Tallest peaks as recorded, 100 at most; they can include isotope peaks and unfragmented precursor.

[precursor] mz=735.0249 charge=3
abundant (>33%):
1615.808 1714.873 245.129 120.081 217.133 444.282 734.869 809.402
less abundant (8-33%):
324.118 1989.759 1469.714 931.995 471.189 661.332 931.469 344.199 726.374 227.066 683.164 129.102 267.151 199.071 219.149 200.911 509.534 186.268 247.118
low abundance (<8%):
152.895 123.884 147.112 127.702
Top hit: EDPFVFFSGDKEDVFPSIK
Estimated probability: 90%
Modifications: none; Error: +0.3 ppm; Cleavages seen: 6 of 18; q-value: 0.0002; From protein: tRNA (cytosine(34)-C(5))-methyltransferase (LOC113494141, A0A7E5VIP3); Organism: Trichoplusia ni; Precursor neutral mass: 2202.053 Da; Order taken from the database: E1-P3, S8-F15, P16-I18
Fragment assignments: 120.081 = immonium F, 129.102 = y1-H2O, 147.112 = y1, 217.133 = int. PF-CO, 227.066 = b2-H2O, 245.129 = int. PF, 324.118 = b3-H2O, 344.199 = int. PFV, 444.282 = y4, 471.189 = b4-H2O, 661.332 = y12++, 931.469 = y16++, 1615.808 = y14, 1714.873 = y15

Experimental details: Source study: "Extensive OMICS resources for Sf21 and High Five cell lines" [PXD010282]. The study covers Spodoptera frugiperda and Trichoplusia ni. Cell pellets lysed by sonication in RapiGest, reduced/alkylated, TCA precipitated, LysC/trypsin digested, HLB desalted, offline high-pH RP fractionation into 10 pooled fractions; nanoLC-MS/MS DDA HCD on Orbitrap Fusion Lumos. Experimental condition: strain: High Five; material: cells; extract: tryptic peptides, high pH reversed-phase prefractionated; method: MaxQuant Andromeda peak list, HCD FTMS. Proteins were digested with trypsin. Fragment m/z values are singly charged equivalents where a charge could be assigned, and as recorded otherwise.